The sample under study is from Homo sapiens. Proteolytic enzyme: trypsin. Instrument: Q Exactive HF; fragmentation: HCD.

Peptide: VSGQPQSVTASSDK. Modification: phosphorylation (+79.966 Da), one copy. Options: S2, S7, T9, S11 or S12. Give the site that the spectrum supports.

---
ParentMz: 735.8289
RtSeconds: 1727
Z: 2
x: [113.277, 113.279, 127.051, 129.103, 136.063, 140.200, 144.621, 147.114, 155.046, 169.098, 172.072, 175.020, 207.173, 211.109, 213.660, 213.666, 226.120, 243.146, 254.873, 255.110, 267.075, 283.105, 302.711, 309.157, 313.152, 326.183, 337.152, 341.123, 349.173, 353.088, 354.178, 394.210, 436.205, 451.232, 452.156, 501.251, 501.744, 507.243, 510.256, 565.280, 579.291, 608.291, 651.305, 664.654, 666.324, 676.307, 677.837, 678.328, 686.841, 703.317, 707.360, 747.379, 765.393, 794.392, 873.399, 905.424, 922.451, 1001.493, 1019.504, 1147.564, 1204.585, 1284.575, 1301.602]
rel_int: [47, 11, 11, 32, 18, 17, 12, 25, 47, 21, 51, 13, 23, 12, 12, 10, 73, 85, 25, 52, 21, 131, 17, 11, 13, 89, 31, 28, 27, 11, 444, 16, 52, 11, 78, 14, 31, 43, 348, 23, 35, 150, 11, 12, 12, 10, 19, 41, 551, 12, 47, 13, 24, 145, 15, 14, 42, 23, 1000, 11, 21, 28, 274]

When tested against y(10)²⁺ at 510.256, y(8) at 794.392 and y(10) at 1019.504, the placement at S2 holds and the placement at S7 does not. S2 fits y(10)²⁺ at 510.256, y(6) at 608.291 and y(10) at 1019.504; the alternative, T9, fails to. Modification at S2 explains y(10)²⁺ at 510.256, y(6) at 608.291 and y(10) at 1019.504; modification at S11 does not. The peptide is VS[+79.9663]GQPQSVTASSDK; the site is S2.

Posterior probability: 0.99
Assignments:
mz,ion
129.103,y(1)-H2O
147.114,y(1)
169.098,b(2)-H3PO4
226.120,b(3)-H3PO4
267.075,b(2)
313.152,PQS internal
349.173,y(3)
353.088,S[+79.9663]GQ internal
354.178,QPQ internal
436.205,y(4)
451.232,b(5)-H3PO4
452.156,b(4)
501.251,y(10)-H2O²⁺
501.744,y(10)-NH3²⁺
507.243,y(5)
510.256,y(10)²⁺
565.280,y(11)-H2O²⁺
579.291,b(6)-H3PO4
608.291,y(6)
666.324,b(7)-H3PO4
686.841,precursor-H3PO4²⁺
707.360,y(7)
765.393,b(8)-H3PO4
794.392,y(8)
905.424,y(9)-NH3
922.451,y(9)
1001.493,y(10)-H2O
1019.504,y(10)
1147.564,y(11)
1204.585,y(12)